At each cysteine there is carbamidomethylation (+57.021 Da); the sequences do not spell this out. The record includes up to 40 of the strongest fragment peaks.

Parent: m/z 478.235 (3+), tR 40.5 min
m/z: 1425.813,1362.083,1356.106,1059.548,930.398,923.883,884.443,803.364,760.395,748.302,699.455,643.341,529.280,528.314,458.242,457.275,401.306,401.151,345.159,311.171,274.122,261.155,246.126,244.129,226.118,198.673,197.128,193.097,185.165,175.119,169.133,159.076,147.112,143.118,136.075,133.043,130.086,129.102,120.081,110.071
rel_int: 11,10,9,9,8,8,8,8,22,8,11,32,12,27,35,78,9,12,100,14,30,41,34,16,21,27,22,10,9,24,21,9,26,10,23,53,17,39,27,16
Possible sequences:
  CLALATCDAPVNK, 99%
Mods: only the fixed ones; Calculated monoisotopic mass: 1431.6850 Da; Backbone bonds with an ion: 10 of 12; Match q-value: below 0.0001; Order not fixed by the main ion series: C1-L2, P10-V11
Explained peaks: 129.102 [y1-H2O]; 130.086 [y1-NH3]; 133.043 [a1]; 147.112 [y1]; 169.133 [int. PV-CO]; 197.128 [int. PV]; 244.129 [y2-NH3]; 246.126 [a2]; 261.155 [y2]; 274.122 [b2]; 311.171 [int. PVN]; 345.159 [b3]; 457.275 [y4]; 458.242 [b4]; 528.314 [y5]; 529.280 [b5]; 643.341 [y6]; 803.364 [y7]

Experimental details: The sample material stems from Schistosoma mansoni. Cleaved with trypsin. Mass spectrometer used: Q Exactive HF.